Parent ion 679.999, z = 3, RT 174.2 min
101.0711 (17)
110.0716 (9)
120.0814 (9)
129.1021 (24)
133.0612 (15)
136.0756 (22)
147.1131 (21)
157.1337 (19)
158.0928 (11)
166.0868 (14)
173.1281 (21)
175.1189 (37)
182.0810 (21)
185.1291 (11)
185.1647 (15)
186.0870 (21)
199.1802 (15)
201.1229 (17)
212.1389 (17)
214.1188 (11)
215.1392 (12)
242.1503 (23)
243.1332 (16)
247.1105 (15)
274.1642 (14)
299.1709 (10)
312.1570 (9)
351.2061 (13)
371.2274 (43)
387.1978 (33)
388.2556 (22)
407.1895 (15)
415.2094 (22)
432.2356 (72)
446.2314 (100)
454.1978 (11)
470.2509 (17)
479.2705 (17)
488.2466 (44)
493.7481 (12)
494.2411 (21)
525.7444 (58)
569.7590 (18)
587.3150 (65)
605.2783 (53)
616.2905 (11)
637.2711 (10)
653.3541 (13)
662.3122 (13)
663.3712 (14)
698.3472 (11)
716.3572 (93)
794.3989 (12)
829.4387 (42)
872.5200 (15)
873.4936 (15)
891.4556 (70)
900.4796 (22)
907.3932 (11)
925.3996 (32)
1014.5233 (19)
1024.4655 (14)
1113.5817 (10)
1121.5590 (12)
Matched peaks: 101.0711 imm Q, 110.0716 imm H, 158.0928 y_1-NH3, 173.1281 a_2, 175.1189 y_1, 201.1229 b_2, 299.1709 internal NAL, 312.1570 b_3-H2O, 387.1978 y_3, 454.1978 b_8-H2O++, 488.2466 y_4, 569.7590 b_10++, 587.3150 y_5, 605.2783 b_11++, 698.3472 y_6-H2O, 716.3572 y_6, 829.4387 y_7, 900.4796 y_8, 907.3932 b_8-H2O, 925.3996 b_8, 1014.5233 y_9, 1024.4655 b_9, 1113.5817 y_10
Candidates:
* TVQ[+0.9840]HQDSQVNALEVTPDR, very low, 35%
* TVQHQDSQ[+0.9840]VNALEVTPDR, very low, 35%
* TVQHQ[+0.9840]DSQVNALEVTPDR, very low, 25%
Same sequence; the site is what is uncertain.
Source protein: Target of rapamycin complex subunit LST8 (MLST8, Q9BVC4)
Residues: 37-54

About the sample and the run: Source organism: Homo sapiens. The sample: extract: multidrug inhibitor bead kinase enrichment; method: 2 m monolithic silica-C18 column, Q Exactive. Digestion: trypsin. The peptide ions were fragmented by HCD.